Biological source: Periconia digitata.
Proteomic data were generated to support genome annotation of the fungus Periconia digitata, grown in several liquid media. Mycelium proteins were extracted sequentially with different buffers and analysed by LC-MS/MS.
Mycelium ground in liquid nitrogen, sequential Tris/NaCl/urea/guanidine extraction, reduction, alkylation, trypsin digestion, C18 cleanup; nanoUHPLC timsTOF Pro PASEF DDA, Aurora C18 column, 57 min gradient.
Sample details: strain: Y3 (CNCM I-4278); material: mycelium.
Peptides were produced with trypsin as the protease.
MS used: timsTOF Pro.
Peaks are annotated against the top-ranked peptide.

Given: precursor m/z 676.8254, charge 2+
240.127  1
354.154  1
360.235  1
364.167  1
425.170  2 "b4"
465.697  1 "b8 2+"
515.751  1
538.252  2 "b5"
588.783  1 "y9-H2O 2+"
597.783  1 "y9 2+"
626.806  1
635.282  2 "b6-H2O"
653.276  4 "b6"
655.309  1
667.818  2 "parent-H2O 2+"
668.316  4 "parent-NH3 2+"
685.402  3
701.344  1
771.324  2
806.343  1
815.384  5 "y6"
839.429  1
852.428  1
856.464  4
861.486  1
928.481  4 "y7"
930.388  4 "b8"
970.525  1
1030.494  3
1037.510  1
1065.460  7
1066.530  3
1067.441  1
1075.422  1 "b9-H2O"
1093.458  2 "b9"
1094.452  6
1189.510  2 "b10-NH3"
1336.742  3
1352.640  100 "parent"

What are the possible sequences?
TGEHIDYNYLK
Probability: 99%